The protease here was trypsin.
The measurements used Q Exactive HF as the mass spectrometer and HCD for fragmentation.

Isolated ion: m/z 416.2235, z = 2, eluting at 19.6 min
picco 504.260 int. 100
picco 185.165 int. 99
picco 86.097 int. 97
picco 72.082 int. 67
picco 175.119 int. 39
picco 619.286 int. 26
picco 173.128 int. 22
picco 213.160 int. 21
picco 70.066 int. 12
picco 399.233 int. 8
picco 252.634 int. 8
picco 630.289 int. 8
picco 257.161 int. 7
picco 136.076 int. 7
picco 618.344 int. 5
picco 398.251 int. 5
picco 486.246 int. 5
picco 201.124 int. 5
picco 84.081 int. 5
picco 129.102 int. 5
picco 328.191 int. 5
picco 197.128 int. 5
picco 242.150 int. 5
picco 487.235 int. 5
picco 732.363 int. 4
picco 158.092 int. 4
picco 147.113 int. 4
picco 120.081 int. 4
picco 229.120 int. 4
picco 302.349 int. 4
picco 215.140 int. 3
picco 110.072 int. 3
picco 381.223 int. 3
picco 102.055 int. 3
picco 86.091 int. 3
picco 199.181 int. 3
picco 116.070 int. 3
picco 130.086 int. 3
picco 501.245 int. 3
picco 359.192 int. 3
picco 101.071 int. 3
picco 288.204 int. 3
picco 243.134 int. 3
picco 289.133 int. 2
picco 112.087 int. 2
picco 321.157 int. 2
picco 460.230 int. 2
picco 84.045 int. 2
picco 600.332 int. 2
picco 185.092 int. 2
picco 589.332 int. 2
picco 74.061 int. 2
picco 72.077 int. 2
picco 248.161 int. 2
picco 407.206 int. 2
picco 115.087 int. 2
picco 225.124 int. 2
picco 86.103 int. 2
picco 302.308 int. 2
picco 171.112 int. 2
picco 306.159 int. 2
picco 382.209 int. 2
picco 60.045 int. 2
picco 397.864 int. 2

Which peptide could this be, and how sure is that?
* VIDPTMR (prob. 0.99)

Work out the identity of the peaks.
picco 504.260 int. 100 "y4"
picco 185.165 int. 99 "a2"
picco 86.097 int. 97 "Imm-L/I"
picco 72.082 int. 67 "Imm-V"
picco 175.119 int. 39 "y1"
picco 619.286 int. 26 "y5"
picco 173.128 int. 22 "none"
picco 213.160 int. 21 "b2"
picco 70.066 int. 12 "Imm-P"
picco 399.233 int. 8 "none"
picco 252.634 int. 8 "y4++"
picco 630.289 int. 8 "none"
picco 257.161 int. 7 "none"
picco 136.076 int. 7 "none"
picco 618.344 int. 5 "none"
picco 398.251 int. 5 "none"
picco 486.246 int. 5 "y4-H2O"
picco 201.124 int. 5 "int(ID-CO)"
picco 84.081 int. 5 "none"
picco 129.102 int. 5 "none"
picco 328.191 int. 5 "b3"
picco 197.128 int. 5 "none"
picco 242.150 int. 5 "none"
picco 487.235 int. 5 "y4-NH3"
picco 732.363 int. 4 "y6"
picco 158.092 int. 4 "y1-NH3"
picco 147.113 int. 4 "none"
picco 120.081 int. 4 "none"
picco 229.120 int. 4 "int(ID)"
picco 302.349 int. 4 "none"
picco 215.140 int. 3 "none"
picco 110.072 int. 3 "none"
picco 381.223 int. 3 "none"
picco 102.055 int. 3 "none"
picco 86.091 int. 3 "none"
picco 199.181 int. 3 "none"
picco 116.070 int. 3 "none"
picco 130.086 int. 3 "none"
picco 501.245 int. 3 "none"
picco 359.192 int. 3 "none"
picco 101.071 int. 3 "none"
picco 288.204 int. 3 "none"
picco 243.134 int. 3 "none"
picco 289.133 int. 2 "y2-NH3"
picco 112.087 int. 2 "Imm-R-NH3"
picco 321.157 int. 2 "none"
picco 460.230 int. 2 "none"
picco 84.045 int. 2 "none"
picco 600.332 int. 2 "none"
picco 185.092 int. 2 "none"
picco 589.332 int. 2 "none"
picco 74.061 int. 2 "Imm-T"
picco 72.077 int. 2 "none"
picco 248.161 int. 2 "none"
picco 407.206 int. 2 "y3"
picco 115.087 int. 2 "none"
picco 225.124 int. 2 "none"
picco 86.103 int. 2 "none"
picco 302.308 int. 2 "none"
picco 171.112 int. 2 "none"
picco 306.159 int. 2 "y2"
picco 382.209 int. 2 "none"
picco 60.045 int. 2 "none"
picco 397.864 int. 2 "none"